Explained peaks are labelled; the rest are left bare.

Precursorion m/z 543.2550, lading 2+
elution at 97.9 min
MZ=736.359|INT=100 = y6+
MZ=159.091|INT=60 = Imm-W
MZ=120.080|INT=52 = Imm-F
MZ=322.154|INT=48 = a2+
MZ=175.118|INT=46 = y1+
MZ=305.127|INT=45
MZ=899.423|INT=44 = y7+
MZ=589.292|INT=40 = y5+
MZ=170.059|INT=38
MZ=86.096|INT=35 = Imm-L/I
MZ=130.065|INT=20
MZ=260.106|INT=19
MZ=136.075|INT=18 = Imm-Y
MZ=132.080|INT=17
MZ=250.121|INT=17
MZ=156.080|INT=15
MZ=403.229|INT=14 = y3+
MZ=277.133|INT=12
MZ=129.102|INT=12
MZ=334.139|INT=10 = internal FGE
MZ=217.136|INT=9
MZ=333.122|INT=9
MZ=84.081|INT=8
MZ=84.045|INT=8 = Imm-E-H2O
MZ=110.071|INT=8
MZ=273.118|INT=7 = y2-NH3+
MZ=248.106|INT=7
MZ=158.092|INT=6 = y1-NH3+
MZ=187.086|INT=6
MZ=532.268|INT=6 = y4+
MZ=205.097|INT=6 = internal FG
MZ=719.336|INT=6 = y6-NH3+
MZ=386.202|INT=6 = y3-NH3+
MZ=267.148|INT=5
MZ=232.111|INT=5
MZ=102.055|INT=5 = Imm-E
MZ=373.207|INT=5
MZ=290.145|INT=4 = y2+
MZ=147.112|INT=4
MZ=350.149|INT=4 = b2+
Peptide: WYFGEIDR (firm, 99%)
PTMs: none
Mass error: -2.2 ppm
Bond coverage: 7 of 7
Species: Mytilus edulis

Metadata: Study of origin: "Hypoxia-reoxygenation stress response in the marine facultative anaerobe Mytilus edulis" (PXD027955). The sample under study is from Mytilus edulis. Experimental condition: material: digestive gland mitochondria; extract: phosphoprotein enrichment; treatment: normoxic control. The proteins underwent trypsin digestion. Acquisition was done on Q Exactive.